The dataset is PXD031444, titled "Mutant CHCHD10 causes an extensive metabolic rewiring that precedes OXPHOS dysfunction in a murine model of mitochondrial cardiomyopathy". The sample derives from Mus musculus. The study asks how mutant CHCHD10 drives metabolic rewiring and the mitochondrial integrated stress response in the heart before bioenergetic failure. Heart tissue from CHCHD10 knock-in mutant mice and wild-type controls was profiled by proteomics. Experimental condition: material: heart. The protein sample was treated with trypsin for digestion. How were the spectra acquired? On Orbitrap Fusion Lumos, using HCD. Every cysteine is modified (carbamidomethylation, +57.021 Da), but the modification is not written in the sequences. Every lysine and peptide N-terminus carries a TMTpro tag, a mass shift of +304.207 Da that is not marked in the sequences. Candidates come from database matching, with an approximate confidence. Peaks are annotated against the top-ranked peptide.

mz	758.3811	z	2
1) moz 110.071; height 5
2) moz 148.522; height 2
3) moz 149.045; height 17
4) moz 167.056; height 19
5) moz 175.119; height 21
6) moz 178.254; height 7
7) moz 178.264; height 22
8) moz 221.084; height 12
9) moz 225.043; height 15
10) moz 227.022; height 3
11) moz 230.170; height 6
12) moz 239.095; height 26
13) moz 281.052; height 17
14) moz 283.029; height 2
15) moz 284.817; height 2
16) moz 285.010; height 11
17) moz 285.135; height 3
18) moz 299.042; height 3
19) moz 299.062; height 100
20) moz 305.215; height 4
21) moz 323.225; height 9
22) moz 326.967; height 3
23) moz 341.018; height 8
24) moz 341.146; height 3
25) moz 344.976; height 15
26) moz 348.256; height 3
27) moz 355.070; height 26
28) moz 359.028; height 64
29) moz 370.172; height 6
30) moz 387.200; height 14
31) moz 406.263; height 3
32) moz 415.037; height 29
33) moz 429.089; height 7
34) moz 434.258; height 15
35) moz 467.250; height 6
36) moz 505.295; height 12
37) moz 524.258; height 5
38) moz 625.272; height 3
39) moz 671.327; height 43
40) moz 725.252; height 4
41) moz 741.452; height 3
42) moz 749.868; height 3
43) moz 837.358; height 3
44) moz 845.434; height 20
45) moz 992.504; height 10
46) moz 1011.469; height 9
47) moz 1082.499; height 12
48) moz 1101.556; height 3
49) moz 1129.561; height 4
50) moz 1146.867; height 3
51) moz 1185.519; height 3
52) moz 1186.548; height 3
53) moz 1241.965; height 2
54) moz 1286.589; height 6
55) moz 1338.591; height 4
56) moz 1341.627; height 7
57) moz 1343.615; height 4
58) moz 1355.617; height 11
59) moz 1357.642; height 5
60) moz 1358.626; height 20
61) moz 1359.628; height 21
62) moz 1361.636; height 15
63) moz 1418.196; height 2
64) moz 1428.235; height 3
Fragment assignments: y1 +R 175.119, y3 +PD 387.200, y4 +H 524.258, y5 +F 671.327, y8 +PQD 1011.469, y9 +A 1082.499, b1 +E 434.258, b2 +A 505.295, b5 +PQD 845.434, b6 +F 992.504, b7 +H 1129.561, y3-NH3 370.172, a1 406.263, p-NH3(2+) 749.868, internal PQD 341.146, internal PQDFH 625.272, H immonium 110.071, whole tag 305.215
Best hit: EAPQDFHPDR
Posterior probability: 0.99
Runners-up: none
PTMs: only the fixed ones | Calculated monoisotopic mass: 1514.7438 Da | Matched intensity: 25% | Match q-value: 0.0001 | Source protein: Filamin-A (Flna, Q8BTM8)